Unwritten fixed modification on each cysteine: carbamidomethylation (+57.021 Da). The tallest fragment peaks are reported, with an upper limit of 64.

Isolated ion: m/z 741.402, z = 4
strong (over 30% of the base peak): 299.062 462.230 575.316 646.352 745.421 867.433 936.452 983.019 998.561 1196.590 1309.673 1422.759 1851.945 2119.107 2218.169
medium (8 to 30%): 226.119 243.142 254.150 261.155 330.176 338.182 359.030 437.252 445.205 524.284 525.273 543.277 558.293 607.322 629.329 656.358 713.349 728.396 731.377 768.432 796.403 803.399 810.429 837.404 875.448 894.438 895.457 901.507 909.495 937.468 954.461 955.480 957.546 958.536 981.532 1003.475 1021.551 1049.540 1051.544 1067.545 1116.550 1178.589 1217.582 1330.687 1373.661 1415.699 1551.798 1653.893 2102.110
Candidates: {"LSHVSTGGGASLELLEGKDLPGVVALSNKN": "99%"}
Modified residues: none
Chemical formula: C128H216N36O44
Intensity explained: 72%
Bonds covered: 20 of 29
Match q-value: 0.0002
From protein: Phosphoglycerate kinase (PGK1, P46273)
Position in protein: 388-417
Species: Candida albicans
Annotation: 254.150 = internal-PGV | 261.155 = y2 | 330.176 = internal-SNK | 338.182 = b3 | 437.252 = b4 | 445.205 = y4-17 | 462.230 = y4 | 524.284 = b5 | 525.273 = b12-18^2 | 558.293 = y5-17 | 575.316 = y5 | 607.322 = b6-18 | 629.329 = y6-17 | 646.352 = y6 | 728.396 = y7-17 | 745.421 = y7 | 796.403 = b9 | 867.433 = b10 | 901.507 = y9 | 936.452 = b11-18 | 954.461 = b11 | 981.532 = y10-17 | 983.019 = b20^2 | 998.561 = y10 | 1049.540 = b12-18 | 1051.544 = b22-17^2 | 1067.545 = b12 | 1178.589 = b13-18 | 1196.590 = b13 | 1309.673 = b14 | 1422.759 = b15 | 1551.798 = b16 | 1851.945 = b19 | 2119.107 = b22 | 2218.169 = b23

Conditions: Derived from Candida albicans. Experimental condition: strain: T0; genotype: wild type; material: cells; medium: YPD; time: exponential phase (OD 1.0-1.5). The digestion used trypsin. Instrument: Q Exactive.